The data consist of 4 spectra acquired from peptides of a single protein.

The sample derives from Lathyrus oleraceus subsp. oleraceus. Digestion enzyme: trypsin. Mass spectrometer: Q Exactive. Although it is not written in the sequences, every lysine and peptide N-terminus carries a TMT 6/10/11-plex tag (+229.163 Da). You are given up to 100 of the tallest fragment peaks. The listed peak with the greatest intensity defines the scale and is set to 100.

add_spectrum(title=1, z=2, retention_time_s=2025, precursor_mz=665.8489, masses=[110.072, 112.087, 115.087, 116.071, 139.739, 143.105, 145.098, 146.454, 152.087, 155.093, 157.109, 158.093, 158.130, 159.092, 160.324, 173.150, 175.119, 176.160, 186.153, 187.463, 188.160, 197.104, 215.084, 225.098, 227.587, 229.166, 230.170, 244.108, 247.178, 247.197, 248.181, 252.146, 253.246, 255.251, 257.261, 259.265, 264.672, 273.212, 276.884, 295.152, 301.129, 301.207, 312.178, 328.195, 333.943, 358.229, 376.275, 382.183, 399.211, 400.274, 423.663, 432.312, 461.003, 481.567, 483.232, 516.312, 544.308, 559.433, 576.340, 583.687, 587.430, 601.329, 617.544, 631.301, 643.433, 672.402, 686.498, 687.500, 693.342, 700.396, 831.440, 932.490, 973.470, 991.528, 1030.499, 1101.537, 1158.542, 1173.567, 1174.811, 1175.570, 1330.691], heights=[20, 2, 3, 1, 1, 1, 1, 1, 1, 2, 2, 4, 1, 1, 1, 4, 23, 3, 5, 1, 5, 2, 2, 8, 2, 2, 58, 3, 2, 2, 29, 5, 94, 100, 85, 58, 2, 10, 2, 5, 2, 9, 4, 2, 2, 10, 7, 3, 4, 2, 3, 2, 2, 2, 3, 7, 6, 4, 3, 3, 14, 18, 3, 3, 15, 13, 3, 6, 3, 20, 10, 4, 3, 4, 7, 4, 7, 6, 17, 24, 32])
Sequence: AGWGVMTSHR
Chance of being right: 99%
Peak identities: 110.072 [imm(H)]; 112.087 [imm(R-NH3)]; 157.109 [y1-H2O]; 158.093 [y1-NH3]; 159.092 [imm(W)]; 175.119 [y1]; 230.170 [cleaved tag]; 273.212 [a1]; 295.152 [y2-NH3]; 301.129 [int GWG]; 301.207 [b1]; 312.178 [y2]; 358.229 [b2]; 382.183 [y3-NH3]; 399.211 [y3]; 483.232 [y4-NH3]; 516.312 [a3]; 544.308 [b3]; 601.329 [b4]; 631.301 [y5]; 672.402 [a5]; 700.396 [b5]; 831.440 [b6]; 932.490 [b7]; 973.470 [y8]; 1030.499 [y9]; 1330.691 [prec]

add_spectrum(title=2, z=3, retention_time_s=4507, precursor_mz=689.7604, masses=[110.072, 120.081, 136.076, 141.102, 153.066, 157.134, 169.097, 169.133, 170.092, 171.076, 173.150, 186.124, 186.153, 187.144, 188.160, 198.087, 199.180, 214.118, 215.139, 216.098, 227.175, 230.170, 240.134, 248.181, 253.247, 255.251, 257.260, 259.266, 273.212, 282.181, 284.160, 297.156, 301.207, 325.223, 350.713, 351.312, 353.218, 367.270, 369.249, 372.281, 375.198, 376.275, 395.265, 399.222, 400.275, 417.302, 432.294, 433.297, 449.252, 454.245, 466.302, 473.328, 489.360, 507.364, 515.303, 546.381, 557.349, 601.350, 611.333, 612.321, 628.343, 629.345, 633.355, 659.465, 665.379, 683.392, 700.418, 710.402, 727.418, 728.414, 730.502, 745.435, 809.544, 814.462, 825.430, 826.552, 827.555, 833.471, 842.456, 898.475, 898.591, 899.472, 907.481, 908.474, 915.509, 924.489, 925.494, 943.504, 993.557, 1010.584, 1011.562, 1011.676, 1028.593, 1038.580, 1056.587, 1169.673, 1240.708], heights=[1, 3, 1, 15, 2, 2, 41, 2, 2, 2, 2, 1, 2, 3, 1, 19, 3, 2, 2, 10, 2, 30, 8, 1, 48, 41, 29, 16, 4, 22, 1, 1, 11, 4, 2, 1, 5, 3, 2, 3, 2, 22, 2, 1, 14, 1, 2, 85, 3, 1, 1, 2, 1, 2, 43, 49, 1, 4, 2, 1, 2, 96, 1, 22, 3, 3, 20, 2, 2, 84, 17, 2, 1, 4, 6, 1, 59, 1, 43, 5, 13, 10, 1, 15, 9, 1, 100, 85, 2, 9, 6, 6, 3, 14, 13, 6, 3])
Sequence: AVDNVNTIIAPALIGK
Chance of being right: 99%
Peak identities: 141.102 [int AP-CO]; 169.097 [int AP]; 186.124 [int NV-CO]; 187.144 [int TI-CO]; 198.087 [int NT-H2O]; 199.180 [int II-CO]; 214.118 [int NV]; 215.139 [int TI]; 216.098 [int NT]; 227.175 [int II]; 230.170 [cleaved tag]; 240.134 [int APA]; 273.212 [a1]; 282.181 [int IAP]; 301.207 [b1]; 353.218 [int IAPA]; 372.281 [a2]; 376.275 [y1]; 395.265 [int IIAP]; 400.275 [b2]; 433.297 [y2]; 515.303 [b3]; 546.381 [y3]; 601.350 [a4]; 611.333 [b4-H2O]; 612.321 [b4-NH3]; 629.345 [b4]; 659.465 [y4]; 700.418 [a5]; 710.402 [b5-H2O]; 728.414 [b5]; 730.502 [y5]; 814.462 [a6]; 825.430 [b6-NH3]; 827.555 [y6]; 842.456 [b6]; 898.591 [y7]; 915.509 [a7]; 925.494 [b7-H2O]; 943.504 [b7]; 1011.676 [y8]; 1028.593 [a8]; 1038.580 [b8-H2O]; 1056.587 [b8]; 1169.673 [b9]; 1240.708 [b10]

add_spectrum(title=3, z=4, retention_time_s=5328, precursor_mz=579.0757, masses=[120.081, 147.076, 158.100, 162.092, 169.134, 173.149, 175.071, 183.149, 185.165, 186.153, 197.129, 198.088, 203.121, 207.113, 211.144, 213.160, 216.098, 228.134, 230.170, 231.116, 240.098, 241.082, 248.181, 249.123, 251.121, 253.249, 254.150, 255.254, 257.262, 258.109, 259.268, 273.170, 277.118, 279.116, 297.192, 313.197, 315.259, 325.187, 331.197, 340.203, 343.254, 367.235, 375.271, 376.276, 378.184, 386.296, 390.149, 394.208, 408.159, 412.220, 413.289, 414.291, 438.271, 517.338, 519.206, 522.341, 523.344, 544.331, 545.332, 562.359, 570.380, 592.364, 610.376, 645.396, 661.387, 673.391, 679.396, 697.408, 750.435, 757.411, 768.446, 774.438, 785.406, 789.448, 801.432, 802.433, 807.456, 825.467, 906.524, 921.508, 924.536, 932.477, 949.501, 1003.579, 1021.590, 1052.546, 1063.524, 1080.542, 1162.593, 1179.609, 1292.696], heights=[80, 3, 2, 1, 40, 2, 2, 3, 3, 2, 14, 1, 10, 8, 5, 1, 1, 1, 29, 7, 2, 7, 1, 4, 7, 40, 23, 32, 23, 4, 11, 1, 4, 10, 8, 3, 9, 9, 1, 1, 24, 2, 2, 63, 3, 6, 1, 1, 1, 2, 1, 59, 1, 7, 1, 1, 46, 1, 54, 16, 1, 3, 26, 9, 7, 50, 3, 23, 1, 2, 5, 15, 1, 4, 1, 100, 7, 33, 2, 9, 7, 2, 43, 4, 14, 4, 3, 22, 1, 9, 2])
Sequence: LAMQEFMVLPVGASSFK
Chance of being right: 99%
Peak identities: 120.081 [imm(F)]; 147.076 [int SS-CO]; 169.134 [int PV-CO]; 175.071 [int SS]; 183.149 [int LP-CO]; 185.165 [int VL-CO]; 197.129 [int PV]; 198.088 [int GAS-H2O]; 203.121 [int MV-CO]; 211.144 [int LP]; 213.160 [int VL]; 216.098 [int GAS]; 228.134 [int VGA]; 230.170 [cleaved tag]; 231.116 [int MV]; 240.098 [int QE-H2O]; 249.123 [int EF-CO]; 251.121 [int FM-CO]; 254.150 [int PVG]; 258.109 [int QE]; 277.118 [int EF]; 279.116 [int FM]; 315.259 [a1]; 325.187 [int PVGA]; 340.203 [y4-H2O++]; 343.254 [b1]; 367.235 [int LPVG]; 376.276 [y1]; 378.184 [int FMV]; 386.296 [a2]; 390.149 [int EFM-H2O]; 408.159 [int EFM]; 412.220 [int PVGAS]; 414.291 [b2]; 517.338 [a3]; 523.344 [y2]; 545.332 [b3]; 592.364 [y3-H2O]; 610.376 [y3]; 645.396 [a4]; 673.391 [b4]; 679.396 [y4-H2O]; 697.408 [y4]; 750.435 [y5-H2O]; 768.446 [y5]; 774.438 [a5]; 785.406 [b5-NH3]; 802.433 [b5]; 807.456 [y6-H2O]; 825.467 [y6]; 906.524 [y7-H2O]; 921.508 [a6]; 924.536 [y7]; 932.477 [b6-NH3]; 949.501 [b6]; 1003.579 [y8-H2O]; 1021.590 [y8]; 1052.546 [a7]; 1063.524 [b7-NH3]; 1080.542 [b7]; 1162.593 [b8-NH3]; 1179.609 [b8]; 1292.696 [b9]

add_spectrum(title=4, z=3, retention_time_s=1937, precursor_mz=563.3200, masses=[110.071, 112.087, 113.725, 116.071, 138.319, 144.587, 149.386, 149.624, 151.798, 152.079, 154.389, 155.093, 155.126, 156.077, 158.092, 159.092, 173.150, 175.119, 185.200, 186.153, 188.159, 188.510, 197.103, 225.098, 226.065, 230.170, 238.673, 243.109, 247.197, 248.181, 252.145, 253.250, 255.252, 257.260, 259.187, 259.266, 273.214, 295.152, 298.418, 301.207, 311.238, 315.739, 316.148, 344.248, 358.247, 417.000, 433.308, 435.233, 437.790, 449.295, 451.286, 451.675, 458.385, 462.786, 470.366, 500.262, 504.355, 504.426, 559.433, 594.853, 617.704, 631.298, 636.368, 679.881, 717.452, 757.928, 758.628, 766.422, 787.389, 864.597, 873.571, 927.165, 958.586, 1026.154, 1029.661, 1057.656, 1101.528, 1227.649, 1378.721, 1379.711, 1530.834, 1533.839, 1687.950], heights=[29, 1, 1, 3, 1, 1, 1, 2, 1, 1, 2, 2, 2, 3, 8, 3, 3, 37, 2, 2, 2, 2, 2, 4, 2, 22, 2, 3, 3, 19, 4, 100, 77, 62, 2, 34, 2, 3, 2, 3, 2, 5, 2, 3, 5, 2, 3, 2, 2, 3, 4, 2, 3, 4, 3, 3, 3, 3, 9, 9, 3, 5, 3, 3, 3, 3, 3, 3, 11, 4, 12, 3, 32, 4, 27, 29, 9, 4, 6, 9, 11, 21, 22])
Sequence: KAGWGVMTSHR
Chance of being right: 99%
Peak identities: 110.071 [imm(H)]; 112.087 [imm(R-NH3)]; 158.092 [y1-NH3]; 159.092 [imm(W)]; 175.119 [y1]; 230.170 [cleaved tag]; 295.152 [y2-NH3]; 358.247 [b3++]; 451.286 [b4++]; 500.262 [y4]; 559.433 [a1]; 594.853 [b7++]; 631.298 [y5]; 636.368 [b8-H2O++]; 679.881 [b9-H2O++]; 787.389 [y7]; 958.586 [b5]; 1029.661 [a6]; 1057.656 [b6]; 1101.528 [y10]; 1687.950 [prec]

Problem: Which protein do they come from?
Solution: phosphopyruvate hydratase (KIW84_031434, A0A9D4XT24, Pisum sativum).

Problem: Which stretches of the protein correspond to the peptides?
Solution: AVDNVNTIIAPALIGK (66-81), LAMQEFMVLPVGASSFK (168-184), KAGWGVMTSHR (371-381), AGWGVMTSHR (372-381).

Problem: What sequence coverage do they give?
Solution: Of 444 residues, they cover 44 (10%).